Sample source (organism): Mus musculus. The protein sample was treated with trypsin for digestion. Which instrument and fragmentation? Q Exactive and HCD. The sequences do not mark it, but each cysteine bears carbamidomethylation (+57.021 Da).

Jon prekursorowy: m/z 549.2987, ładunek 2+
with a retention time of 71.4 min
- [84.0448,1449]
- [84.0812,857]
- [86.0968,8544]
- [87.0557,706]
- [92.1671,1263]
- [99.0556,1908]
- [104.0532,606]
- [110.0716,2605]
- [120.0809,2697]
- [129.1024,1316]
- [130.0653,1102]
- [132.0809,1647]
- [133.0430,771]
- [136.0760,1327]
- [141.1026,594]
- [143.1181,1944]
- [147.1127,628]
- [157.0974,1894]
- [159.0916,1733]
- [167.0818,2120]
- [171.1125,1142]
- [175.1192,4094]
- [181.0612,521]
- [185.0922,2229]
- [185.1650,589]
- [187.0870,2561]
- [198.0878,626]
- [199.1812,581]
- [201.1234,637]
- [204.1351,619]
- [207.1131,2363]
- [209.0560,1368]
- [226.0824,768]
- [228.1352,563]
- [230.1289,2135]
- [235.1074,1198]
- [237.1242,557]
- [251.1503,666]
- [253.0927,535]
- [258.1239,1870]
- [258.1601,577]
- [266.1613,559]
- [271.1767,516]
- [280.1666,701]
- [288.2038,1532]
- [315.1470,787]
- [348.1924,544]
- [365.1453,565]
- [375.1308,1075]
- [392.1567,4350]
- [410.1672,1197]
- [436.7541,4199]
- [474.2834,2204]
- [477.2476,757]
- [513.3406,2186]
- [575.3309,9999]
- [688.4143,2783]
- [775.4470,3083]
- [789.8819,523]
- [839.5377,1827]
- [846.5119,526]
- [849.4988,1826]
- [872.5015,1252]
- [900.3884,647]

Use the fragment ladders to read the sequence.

Precursor m/z = 549.2987, charge = 2+, neutral mass = 1096.583 Da.

y series, C-terminal residue first, counted from water plus a proton (19.018):
y1 175.1192: +156.1014 = R
y2 288.2038: +113.0846 = L/I
y3 474.2834: +186.0796 = W
y4 575.3309: +101.0475 = T
y5 688.4143: +113.0834 = L/I
y6 775.4470: +87.0327 = S
y7 872.5015: +97.0545 = P
Whole peptide (MH+) minus the last y ion: 225.09 = a gap of unknown composition

Start at 1.007 (a proton) and follow the b series from the N-terminus:
b(n) 226.0824: +225.0751 = a gap of unknown composition
b(n) 410.1672: +184.0848 = a gap that may be P + S (this step gives no order)

Sequence with mass gaps: <gap 225.0751>PSLTWLR. I and L are not distinguished.

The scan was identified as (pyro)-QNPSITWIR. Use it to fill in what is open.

225.0751: (pyro)-QN, 225.075 by calculation
Total: 1096.567 Da calculated, 1096.583 Da from the precursor.

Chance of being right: 90%
Fragment matches: 84.0448 is a1, 86.0968 is imm. L/I, 87.0557 is imm. N, 157.0974 is internal-PS-CO, 159.0916 is imm. W, 167.0818 is internal-PS-H2O, 175.1192 is y1, 185.0922 is internal-PS, 198.0878 is a2, 201.1234 is internal-SI, 209.0560 is b2-NH3, 226.0824 is b2, 271.1767 is y2-NH3, 288.2038 is y2, 392.1567 is b4-H2O, 410.1672 is b4, 436.7541 is y7^2+, 474.2834 is y3, 575.3309 is y4, 688.4143 is y5, 775.4470 is y6, 872.5015 is y7